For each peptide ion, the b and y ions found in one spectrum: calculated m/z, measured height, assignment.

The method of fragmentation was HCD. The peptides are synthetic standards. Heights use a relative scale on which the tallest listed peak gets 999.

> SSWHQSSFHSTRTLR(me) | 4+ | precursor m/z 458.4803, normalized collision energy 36
[175.071,90] (b2); [189.135,430] (y1); [295.507,140] (y7+++); [302.219,30] (y2); [330.711,70] (y5++); [374.227,549] (y6++); [403.266,40] (y3); [442.757,549] (y7++); [490.924,400] (y12+++); [498.210,30] (b4);
[516.291,230] (y8++); [548.262,40] (b14+++); [552.950,30] (y13+++); [559.807,310] (y9++); [603.323,919] (y10++); [626.268,40] (b5); [667.352,999] (y11++); [735.882,220] (y12++)

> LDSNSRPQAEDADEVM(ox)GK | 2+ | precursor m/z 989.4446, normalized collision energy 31
[147.113,125] (y1); [204.134,687] (y2); [351.170,999] (y3); [450.238,312] (y4); [579.281,375] (y5); [673.326,500] (b6); [694.308,125] (y6); [700.308,187] (b13++); [764.829,312] (b14++); [765.345,624] (y7);
[814.363,62] (b15++); [875.389,749] (y16++); [880.372,125] (y8); [898.438,125] (b8); [969.475,125] (b9); [1098.517,187] (b10); [1213.544,500] (b11); [1284.582,125] (b12); [1305.563,125] (y12); [1399.608,437] (b13);
[1528.651,250] (b14); [1627.719,187] (b15)

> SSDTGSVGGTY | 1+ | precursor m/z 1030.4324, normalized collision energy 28
[175.071,67] (b2); [182.081,111] (y1); [283.129,155] (y2); [290.098,133] (b3); [340.150,133] (y3); [391.146,355] (b4); [397.172,155] (y4); [448.167,511] (b5); [496.240,710] (y5); [535.199,866] (b6);
[583.272,289] (y6); [634.268,999] (b7); [640.294,289] (y7); [691.289,422] (b8); [741.341,244] (y8); [748.311,311] (b9); [849.358,444] (b10); [856.368,67] (y9)

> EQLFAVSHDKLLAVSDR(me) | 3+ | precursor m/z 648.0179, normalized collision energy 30
[189.135,300] (y1); [258.108,310] (b2); [304.162,20] (y2); [371.193,90] (b3); [391.194,110] (y3); [490.262,240] (y4); [515.798,20] (y9++); [561.299,529] (y5); [584.328,150] (y10++); [627.844,470] (y11++);
[634.835,20] (b11++); [674.383,410] (y6); [677.378,380] (y12++); [712.896,799] (y13++); [786.431,999] (y14++); [787.467,220] (y7); [842.973,839] (y15++); [907.002,80] (y16++); [915.562,90] (y8); [1030.589,110] (y9);
[1167.648,60] (y10); [1254.680,50] (y11)

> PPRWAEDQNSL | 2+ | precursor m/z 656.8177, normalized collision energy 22
[132.102,30] (y1); [195.113,10] (b2); [219.134,140] (y2); [333.177,80] (y3); [351.214,60] (b3); [426.704,90] (b7++); [461.235,310] (y4); [490.733,100] (b8++); [537.293,30] (b4); [547.754,599] (b9++);
[576.262,60] (y5); [591.270,999] (b10++); [608.291,190] (y10++); [705.305,20] (y6); [737.373,150] (b6); [852.400,549] (b7); [962.421,50] (y8); [980.458,160] (b8); [1094.501,130] (b9); [1118.522,20] (y9);
[1215.575,70] (y10)

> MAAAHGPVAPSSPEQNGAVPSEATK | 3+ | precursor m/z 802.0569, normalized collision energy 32
[147.113,40] (y1); [203.085,20] (b2); [248.160,70] (y2); [274.122,20] (b3); [316.666,20] (y6++); [319.198,90] (y3); [430.230,10] (y9++); [448.240,40] (y4); [452.229,10] (b10++); [482.218,140] (b5);
[535.272,40] (y5); [539.240,160] (b6); [551.280,10] (y11++); [632.325,999] (y6); [652.309,10] (b14++); [664.328,90] (y13++); [707.844,20] (y14++); [716.338,10] (b15++); [731.393,180] (y7); [735.361,200] (b8);
[799.886,20] (y16++); [801.870,40] (b17++); [802.430,170] (y8); [806.398,519] (b9); [837.389,10] (b18++); [859.452,210] (y9); [903.451,20] (b10); [973.495,160] (y10); [990.483,40] (b11); [1077.515,120] (b12);
[1101.553,40] (y11); [1230.596,20] (y12); [1303.610,50] (b14); [1327.649,40] (y13); [1431.669,10] (b15)